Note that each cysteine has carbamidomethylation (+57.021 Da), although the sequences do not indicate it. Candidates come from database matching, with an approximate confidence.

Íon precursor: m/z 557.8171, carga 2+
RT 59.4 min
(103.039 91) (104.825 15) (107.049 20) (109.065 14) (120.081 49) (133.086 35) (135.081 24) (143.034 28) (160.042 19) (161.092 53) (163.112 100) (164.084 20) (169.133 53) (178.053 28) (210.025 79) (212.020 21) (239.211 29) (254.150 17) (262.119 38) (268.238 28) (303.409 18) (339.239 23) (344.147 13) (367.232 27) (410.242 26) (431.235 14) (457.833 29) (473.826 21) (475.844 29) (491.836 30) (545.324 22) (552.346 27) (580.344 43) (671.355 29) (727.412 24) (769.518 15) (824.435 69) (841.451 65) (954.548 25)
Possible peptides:
1. LGPVGGVFNLAA (85%)
2. something unlisted (15%)
Modifications: none | Molecular formula: C52H83N13O14 | Calculated mass: 1113.6182 Da | Mass error: +1.3 ppm | Termini: one end was not made by the enzyme | Residues whose order the peaks leave open: L1-V4, G5-V7
Identified fragments: 161.092: y2, 367.232: b4, 580.344: b7, 727.412: b8, 841.451: b9, 954.548: b10, 824.435: b9-NH3, 339.239: a4, 552.346: a7, 254.150: int. GPV, 410.242: int. PVGGV, 120.081: immonium F

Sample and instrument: Proteins were cut into peptides with trypsin. Setup: Q Exactive, HCD.